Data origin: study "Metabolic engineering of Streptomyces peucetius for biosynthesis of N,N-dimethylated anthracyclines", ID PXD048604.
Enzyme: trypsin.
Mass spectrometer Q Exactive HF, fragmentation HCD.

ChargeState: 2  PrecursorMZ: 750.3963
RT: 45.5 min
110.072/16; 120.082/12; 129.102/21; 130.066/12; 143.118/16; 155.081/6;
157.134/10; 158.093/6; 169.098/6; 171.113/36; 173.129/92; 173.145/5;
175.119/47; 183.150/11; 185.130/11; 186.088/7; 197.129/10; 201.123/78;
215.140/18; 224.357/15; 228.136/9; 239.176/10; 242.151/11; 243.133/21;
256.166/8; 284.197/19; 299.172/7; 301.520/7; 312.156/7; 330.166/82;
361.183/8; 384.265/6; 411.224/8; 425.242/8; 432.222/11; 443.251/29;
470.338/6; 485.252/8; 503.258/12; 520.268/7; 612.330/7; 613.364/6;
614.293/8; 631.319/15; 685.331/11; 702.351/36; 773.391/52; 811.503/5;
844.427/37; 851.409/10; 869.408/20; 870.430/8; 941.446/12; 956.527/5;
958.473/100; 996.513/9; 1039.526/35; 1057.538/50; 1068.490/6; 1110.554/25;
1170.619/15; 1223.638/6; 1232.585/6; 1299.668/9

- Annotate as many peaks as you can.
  {"158.093": "y(1)-NH3", "173.129": "a(2)", "175.119": "y(1)", "186.088": "internal NA", "201.123": "b(2)", "215.140": "internal IE-CO", "243.133": "internal IE", "312.156": "b(3)-H2O", "330.166": "b(3)", "361.183": "y(3)", "425.242": "b(4)-H2O", "432.222": "y(4)", "443.251": "b(4)", "485.252": "y(5)-H2O", "503.258": "y(5)", "520.268": "y(11)-H2O++", "614.293": "y(6)-NH3", "631.319": "y(6)", "685.331": "y(7)-NH3", "702.351": "y(7)", "773.391": "y(8)", "844.427": "y(9)", "941.446": "y(10)-NH3", "958.473": "y(10)", "1039.526": "y(11)-H2O", "1057.538": "y(11)", "1170.619": "y(12)", "1299.668": "y(13)"}

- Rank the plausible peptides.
  SIELVNAAAQAAADR [confident]

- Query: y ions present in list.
  y1, y3, y4, y5, y6, y7, y8, y9, y10, y11, y12 and y13.

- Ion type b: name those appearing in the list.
  b2, b3 and b4.

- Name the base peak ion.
  m/z 958.473 represents y(10), namely the last 10 residues (NAAAQAAADR), charge 1+.

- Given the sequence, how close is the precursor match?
  The mass error is +2.7 ppm, as the calculated m/z is 750.3943.